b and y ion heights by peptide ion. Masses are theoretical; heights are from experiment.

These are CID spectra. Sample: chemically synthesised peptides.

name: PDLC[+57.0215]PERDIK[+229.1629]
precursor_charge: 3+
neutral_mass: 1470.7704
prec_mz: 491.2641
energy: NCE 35
masses: [213.0870, 326.1711, 376.2757, 380.7476, 434.7027, 445.2689, 486.2017, 548.7582, 573.8105, 604.3867, 630.3526, 687.8661]
heights: [19, 8, 17, 12, 4, 3, 5, 5, 58, 4, 100, 66]
ion: ["b2+", "b3+", "y1+", "y4++", "b7++", "y5++", "b4+", "b9++", "y7++", "y3+", "y8++", "y9++"]

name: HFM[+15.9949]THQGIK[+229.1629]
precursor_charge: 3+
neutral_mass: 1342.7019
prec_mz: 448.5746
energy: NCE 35
masses: [245.1835, 285.1346, 335.6419, 337.7236, 376.2757, 399.6712, 406.2530, 432.1700, 456.7769, 484.7240, 489.3598, 530.2946, 533.2177, 546.3813, 603.8287, 670.2766, 674.4398]
heights: [4, 18, 18, 21, 86, 71, 14, 18, 4, 25, 29, 39, 4, 100, 93, 43, 18]
ion: ["y2++", "b2+", "b5++", "y4++", "y1+", "b6++", "y5++", "b3+", "y6++", "b8++", "y2+", "y7++", "b4+", "y3+", "y8++", "b5+", "y4+"]

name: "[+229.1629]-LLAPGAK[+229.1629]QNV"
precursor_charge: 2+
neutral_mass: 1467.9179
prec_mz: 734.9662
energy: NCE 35
masses: [343.2543, 456.3383, 471.7821, 507.3007, 527.3754, 555.3760, 563.8427, 619.4053, 624.4282, 676.4268, 681.4497, 717.4457, 752.4868, 788.4828, 845.5042, 942.5570, 1013.5941, 1109.7446, 1126.6782]
heights: [26, 42, 5, 1, 62, 9, 2, 11, 2, 19, 5, 9, 2, 3, 5, 100, 32, 2, 22]
ion: ["b1+", "b2+", "y7++", "y8++", "b3+", "b7++", "y9++", "b8++", "b4+", "b9++", "b5+", "y4+", "b6+", "y5+", "y6+", "y7+", "y8+", "b7+", "y9+"]

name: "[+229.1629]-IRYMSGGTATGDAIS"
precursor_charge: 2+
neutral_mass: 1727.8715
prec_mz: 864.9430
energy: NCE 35
masses: [499.3554, 548.2946, 583.8131, 634.3043, 662.4187, 693.8195, 720.3611, 735.3519, 755.8797, 793.4592, 812.4218, 994.5342, 1095.5818, 1166.6189, 1267.6666, 1510.7522]
heights: [1, 1, 3, 5, 2, 1, 100, 5, 75, 2, 60, 1, 1, 4, 2, 2]
ion: ["b2+", "b8++", "b9++", "y7+", "b3+", "y14++", "b12++", "y8+", "b13++", "b4+", "b14++", "b7+", "b8+", "b9+", "b10+", "b13+"]

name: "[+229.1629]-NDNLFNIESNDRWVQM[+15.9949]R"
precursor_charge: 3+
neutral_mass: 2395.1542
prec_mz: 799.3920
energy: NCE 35
masses: [446.2345, 459.2401, 604.2855, 686.3671, 735.3607, 969.4680, 973.9816, 1038.0109, 1120.5316, 1189.6051, 1505.7069]
heights: [100, 100, 100, 50, 50, 100, 100, 100, 50, 50, 50]
ion: ["y6++", "b2+", "y9++", "b4+", "y5+", "y15++", "b14++", "b15++", "y8+", "b8+", "b11+"]

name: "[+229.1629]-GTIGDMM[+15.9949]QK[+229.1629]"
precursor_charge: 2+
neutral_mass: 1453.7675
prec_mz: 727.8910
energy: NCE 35
masses: [287.1917, 376.2757, 388.2393, 477.7329, 501.3234, 504.3343, 558.3448, 651.3697, 673.3718, 782.4102, 804.4123, 897.4371, 951.4477, 954.4586, 1067.5427, 1079.5062, 1168.5903]
heights: [4, 17, 9, 4, 14, 7, 5, 12, 100, 42, 8, 6, 4, 15, 6, 6, 3]
ion: ["b1+", "y1+", "b2+", "y6++", "b3+", "y2+", "b4+", "y3+", "b5+", "y4+", "b6+", "y5+", "b7+", "y6+", "y7+", "b8+", "y8+"]

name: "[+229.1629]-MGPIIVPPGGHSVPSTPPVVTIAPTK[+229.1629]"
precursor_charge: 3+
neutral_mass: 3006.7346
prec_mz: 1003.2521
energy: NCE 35
masses: [361.2107, 376.2757, 418.2321, 477.3234, 515.2849, 574.3762, 626.3973, 628.3690, 643.3680, 645.4133, 686.8841, 736.4183, 741.4531, 758.4974, 768.9636, 784.9446, 818.4978, 828.4607, 840.5215, 859.5450, 862.0138, 878.9845, 930.5433, 937.5742, 958.6135, 976.0373, 987.5647, 1025.5715, 1057.6819, 1075.1057, 1084.6174, 1091.6484, 1125.6295, 1134.1517, 1148.6699, 1154.7346, 1182.1715, 1190.6937, 1217.6901, 1251.7874, 1285.7289, 1295.7621, 1324.2728, 1352.8351, 1372.7609, 1439.8671, 1471.8292, 1536.9199, 1635.9883, 1723.0203, 1756.9618]
heights: [3, 6, 9, 3, 10, 30, 42, 8, 23, 27, 49, 49, 29, 8, 10, 4, 3, 5, 100, 20, 15, 8, 3, 3, 13, 3, 1, 5, 3, 6, 39, 1, 4, 5, 6, 9, 6, 1, 19, 77, 4, 4, 3, 5, 4, 3, 19, 70, 3, 1, 5]
ion: ["b1+", "y1+", "b2+", "y2+", "b3+", "y3+", "y10++", "b4+", "b11++", "y4+", "b12++", "b13++", "b5+", "y5+", "y13++", "b14++", "y14++", "b15++", "b6+", "y6+", "y15++", "b16++", "y16++", "b7+", "y7+", "b18++", "y18++", "b19++", "y8+", "b20++", "y20++", "b9+", "b21++", "y21++", "b10+", "y9+", "b22++", "y22++", "b23++", "y10+", "b11+", "y24++", "y25++", "y11+", "b12+", "y12+", "b13+", "y13+", "y14+", "y15+", "b16+"]

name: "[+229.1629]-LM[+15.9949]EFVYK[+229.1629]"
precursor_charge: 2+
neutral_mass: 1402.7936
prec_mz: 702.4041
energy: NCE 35
masses: [343.2543, 376.2757, 490.2897, 539.3391, 619.3323, 638.4075, 766.4007, 785.4759, 865.4691, 914.5185, 1028.5325, 1061.5538]
heights: [61, 47, 11, 97, 31, 52, 26, 100, 40, 49, 24, 34]
ion: ["b1+", "y1+", "b2+", "y2+", "b3+", "y3+", "b4+", "y4+", "b5+", "y5+", "b6+", "y6+"]

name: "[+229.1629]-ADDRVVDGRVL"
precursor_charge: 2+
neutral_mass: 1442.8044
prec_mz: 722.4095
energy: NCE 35
masses: [231.1703, 301.2073, 416.2343, 444.2929, 457.2825, 500.7667, 514.7960, 529.2774, 531.2612, 559.3198, 572.3094, 607.3279, 656.8622, 658.3882, 687.3623, 757.4567, 786.4307, 885.4991, 913.5578, 1000.5261, 1028.5847, 1057.5476, 1213.6487]
heights: [2, 2, 42, 96, 6, 12, 18, 15, 21, 6, 2, 17, 100, 17, 2, 3, 2, 6, 10, 88, 36, 2, 1]
ion: ["y2+", "b1+", "b2+", "y4+", "y8++", "b7++", "y9++", "b8++", "b3+", "y5+", "y10++", "b9++", "b10++", "y6+", "b4+", "y7+", "b5+", "b6+", "y8+", "b7+", "y9+", "b8+", "b9+"]

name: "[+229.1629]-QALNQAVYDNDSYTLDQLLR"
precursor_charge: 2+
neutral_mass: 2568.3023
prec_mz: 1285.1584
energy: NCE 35
masses: [358.2288, 401.2871, 429.2659, 529.3456, 542.3500, 644.3726, 656.3929, 757.4567, 784.4515, 855.4886, 858.5043, 954.5570, 1021.5677, 1108.5997, 1117.6204, 1223.6266, 1232.6472, 1337.6696, 1346.6902, 1452.6965, 1461.7172, 1548.7491, 1615.7599, 1711.8125, 1714.8282, 1785.8654, 1812.8602, 1913.9240, 1925.9442]
heights: [3, 3, 14, 49, 15, 7, 24, 4, 38, 48, 11, 61, 7, 100, 24, 11, 74, 90, 8, 29, 71, 4, 69, 11, 30, 31, 3, 7, 6]
ion: ["b1+", "y3+", "b2+", "y4+", "b3+", "y5+", "b4+", "y6+", "b5+", "b6+", "y7+", "b7+", "y8+", "y9+", "b8+", "y10+", "b9+", "y11+", "b10+", "y12+", "b11+", "b12+", "y13+", "b13+", "y14+", "y15+", "b14+", "y16+", "b15+"]